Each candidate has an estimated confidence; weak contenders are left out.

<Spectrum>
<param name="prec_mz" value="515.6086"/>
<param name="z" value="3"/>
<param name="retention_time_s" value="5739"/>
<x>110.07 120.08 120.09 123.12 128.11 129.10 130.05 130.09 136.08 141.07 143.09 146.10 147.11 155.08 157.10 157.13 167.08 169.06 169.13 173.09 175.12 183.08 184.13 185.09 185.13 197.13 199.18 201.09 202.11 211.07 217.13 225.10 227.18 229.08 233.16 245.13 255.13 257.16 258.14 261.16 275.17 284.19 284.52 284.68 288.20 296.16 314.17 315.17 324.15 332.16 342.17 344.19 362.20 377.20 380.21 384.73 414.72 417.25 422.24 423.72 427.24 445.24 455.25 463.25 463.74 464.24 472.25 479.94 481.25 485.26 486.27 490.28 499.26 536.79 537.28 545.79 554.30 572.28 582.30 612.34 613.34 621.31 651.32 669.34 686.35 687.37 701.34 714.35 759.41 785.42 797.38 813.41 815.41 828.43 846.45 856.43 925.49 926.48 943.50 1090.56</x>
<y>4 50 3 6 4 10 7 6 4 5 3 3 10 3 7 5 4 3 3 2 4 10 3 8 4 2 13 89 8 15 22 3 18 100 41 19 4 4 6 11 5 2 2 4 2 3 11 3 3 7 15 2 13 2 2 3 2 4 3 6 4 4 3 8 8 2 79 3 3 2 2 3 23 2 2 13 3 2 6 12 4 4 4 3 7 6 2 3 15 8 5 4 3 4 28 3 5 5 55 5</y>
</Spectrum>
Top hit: [Acetyl]-DAILFPSFIHSQK
Estimated confidence: toss-up, 40%
Not ruled out: [Acetyl]-DALLFPSFIHSQK - toss-up, 40%; other - long shot, 20%
Measured neutral mass: 1543.804 Da
Fragment assignments (best match): 147.11 (y1 +K), 275.17 (y2 +Q), 362.20 (y3 +S), 499.26 (y4 +H), 612.34 (y5 +I), 759.41 (y6 +F), 380.21 (y6^2), 846.45 (y7 +S), 423.72 (y7^2), 943.50 (y8 +P), 472.25 (y8^2), 1090.56 (y9 +F), 545.79 (y9^2), 229.08 (b2 +[Acetyl]-DA), 342.17 (b3 +I), 455.25 (b4 +L), 129.10 (y1-H2O), 130.09 (y1-NH3), 257.16 (y2-H2O), 258.14 (y2-NH3), 344.19 (y3-H2O), 173.09 (y3-NH3^2), 481.25 (y4-H2O), 828.43 (y7-H2O), 414.72 (y7-H2O^2), 925.49 (y8-H2O), 926.48 (y8-NH3), 463.25 (y8-H2O^2), 463.74 (y8-NH3^2), 536.79 (y9-H2O^2), 211.07 (b2-H2O), 324.15 (b3-H2O), 130.05 (a1), 201.09 (a2), 314.17 (a3), 157.10 (int(PS-CO)), 157.13 (int(AI-CO)), 167.08 (int(PS-H2O)), 185.09 (int(PS)), 185.13 (int(AI)), 199.18 (int(IL-CO)), 217.13 (int(FP-CO)), 225.10 (int(HS)), 227.18 (int(IL)), 233.16 (int(LF-CO)), 245.13 (int(FP)), 261.16 (int(LF)), 332.16 (int(FPS)), 445.24 (int(LFPS)), 582.30 (int(PSFIH)), 669.34 (int(PSFIHS)), 110.07 (imm(H)), 120.08 (imm(F))

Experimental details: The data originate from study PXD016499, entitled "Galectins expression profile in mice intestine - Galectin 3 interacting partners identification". The sample originates from Mus musculus. Conditions of this sample: strain: C57BL/6; material: jejunum enterocytes. Digestion was done with trypsin. Ions fragmented via HCD.